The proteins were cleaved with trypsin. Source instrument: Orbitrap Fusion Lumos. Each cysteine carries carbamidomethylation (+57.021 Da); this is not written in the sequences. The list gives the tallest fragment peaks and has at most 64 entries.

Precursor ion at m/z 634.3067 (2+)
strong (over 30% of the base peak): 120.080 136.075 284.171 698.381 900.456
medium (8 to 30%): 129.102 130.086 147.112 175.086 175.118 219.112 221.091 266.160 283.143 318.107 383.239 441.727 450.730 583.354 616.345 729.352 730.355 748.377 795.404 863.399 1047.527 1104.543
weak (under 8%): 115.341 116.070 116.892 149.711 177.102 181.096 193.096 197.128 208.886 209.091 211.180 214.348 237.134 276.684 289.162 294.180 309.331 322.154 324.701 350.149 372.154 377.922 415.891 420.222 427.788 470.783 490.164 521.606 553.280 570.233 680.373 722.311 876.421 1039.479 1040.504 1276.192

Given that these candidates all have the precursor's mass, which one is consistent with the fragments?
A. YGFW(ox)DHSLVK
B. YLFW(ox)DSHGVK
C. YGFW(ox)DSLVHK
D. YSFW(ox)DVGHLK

Answer: C, YGFW(ox)DSLVHK. Ion matches (b and y): 9 for A, 2 for B, 11 for C and 2 for D.

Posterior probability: 0.90
Explained peaks: imm. F at 120.08 | y1-H2O at 129.10 | y1-NH3 at 130.09 | imm. Y at 136.08 | y1 at 147.11 | a2 at 193.10 | b2 at 221.09 | int. VH at 237.13 | y2-H2O at 266.16 | y2 at 284.17 | int. W(ox)D at 318.11 | b3-H2O at 350.15 | y3 at 383.24 | y7-H2O^2 at 441.73 | y7^2 at 450.73 | b4 at 570.23 | y5 at 583.35 | y6-H2O at 680.37 | y6 at 698.38 | y7 at 900.46 | y8 at 1047.53 | y9 at 1104.54